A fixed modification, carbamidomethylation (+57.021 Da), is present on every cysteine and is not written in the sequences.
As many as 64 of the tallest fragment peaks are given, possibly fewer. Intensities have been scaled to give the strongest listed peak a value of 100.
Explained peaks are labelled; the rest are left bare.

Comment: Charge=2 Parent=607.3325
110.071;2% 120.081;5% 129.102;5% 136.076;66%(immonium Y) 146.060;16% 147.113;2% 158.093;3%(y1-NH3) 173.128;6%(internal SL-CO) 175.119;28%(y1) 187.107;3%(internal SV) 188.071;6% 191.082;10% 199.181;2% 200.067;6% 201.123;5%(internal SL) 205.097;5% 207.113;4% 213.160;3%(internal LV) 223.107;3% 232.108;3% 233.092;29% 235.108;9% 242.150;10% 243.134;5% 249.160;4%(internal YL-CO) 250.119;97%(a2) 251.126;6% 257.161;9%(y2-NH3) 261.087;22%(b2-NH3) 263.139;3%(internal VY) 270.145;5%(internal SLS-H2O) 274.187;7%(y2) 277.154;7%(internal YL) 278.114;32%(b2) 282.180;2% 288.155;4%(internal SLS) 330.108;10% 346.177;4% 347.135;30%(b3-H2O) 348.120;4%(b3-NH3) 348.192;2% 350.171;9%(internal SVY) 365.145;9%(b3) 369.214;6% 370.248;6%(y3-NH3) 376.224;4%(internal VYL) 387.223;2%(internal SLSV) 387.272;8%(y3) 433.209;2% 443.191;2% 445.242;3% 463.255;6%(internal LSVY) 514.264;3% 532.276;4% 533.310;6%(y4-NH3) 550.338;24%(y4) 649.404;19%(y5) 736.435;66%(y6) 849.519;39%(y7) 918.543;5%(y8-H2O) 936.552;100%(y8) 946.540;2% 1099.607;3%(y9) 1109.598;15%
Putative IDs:
  NYSLSVYLVR [confident, 99%]
Modifications: none; Molecular formula: C56H88N14O16; Calculated mass: 1212.6503 Da; Mass error: +0.1 ppm; Cleavages seen: 9 of 9; Order not shown by the fragments: none

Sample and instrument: The spectra were recorded with HCD fragmentation. The peptides are synthetic standards.